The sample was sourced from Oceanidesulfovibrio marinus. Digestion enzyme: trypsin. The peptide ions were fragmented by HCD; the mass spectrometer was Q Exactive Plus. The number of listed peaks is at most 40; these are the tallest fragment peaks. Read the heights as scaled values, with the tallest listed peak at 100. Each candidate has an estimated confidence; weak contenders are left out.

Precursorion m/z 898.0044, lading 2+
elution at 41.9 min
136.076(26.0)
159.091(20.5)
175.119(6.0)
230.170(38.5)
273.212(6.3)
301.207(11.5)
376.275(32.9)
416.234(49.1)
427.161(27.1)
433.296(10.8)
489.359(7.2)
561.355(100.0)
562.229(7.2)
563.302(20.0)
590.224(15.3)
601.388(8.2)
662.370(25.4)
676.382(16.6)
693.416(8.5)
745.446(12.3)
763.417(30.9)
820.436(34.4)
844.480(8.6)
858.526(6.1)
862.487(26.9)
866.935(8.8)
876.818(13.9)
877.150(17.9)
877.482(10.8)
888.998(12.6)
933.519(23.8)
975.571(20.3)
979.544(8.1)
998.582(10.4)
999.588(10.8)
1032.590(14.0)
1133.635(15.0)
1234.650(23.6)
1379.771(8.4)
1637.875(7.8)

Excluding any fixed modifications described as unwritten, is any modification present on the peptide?
Yes. Present: a TMT 6/10/11-plex tag on the N-terminus, deamidation on N10 and a TMT 6/10/11-plex tag on K14.

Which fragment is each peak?
* 561.355 = y4
* 416.234 = b2
* 230.170 = tag ion
* 820.436 = y7
* 376.275 = y1
* 763.417 = b5
* 862.487 = b6
* 662.370 = b4
* 933.519 = y8
* 1234.650 = b10
* 975.571 = b7
* 563.302 = b3
* 676.382 = y5
* 1133.635 = y10
* 1032.590 = b8
* 888.998 = prec-H2O²⁺
* 301.207 = b1
* 433.296 = y2
* 844.480 = b6-H2O
* 1379.771 = y12
* 273.212 = a1

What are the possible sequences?
- (+229.16)-ADFVTVIGSN(+0.98)GAGK(+229.16) - secure, 99%

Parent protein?
ABC transporter ATP-binding protein (DQK91_20675, A0A6P1ZA87), residues 32 to 45.

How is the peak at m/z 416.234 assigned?
m/z 416.234 is assigned as b2, that is, the first 2 residues (AD), charge 1+.

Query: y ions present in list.
y1, y2, y4, y5, y7, y8, y10 and y12.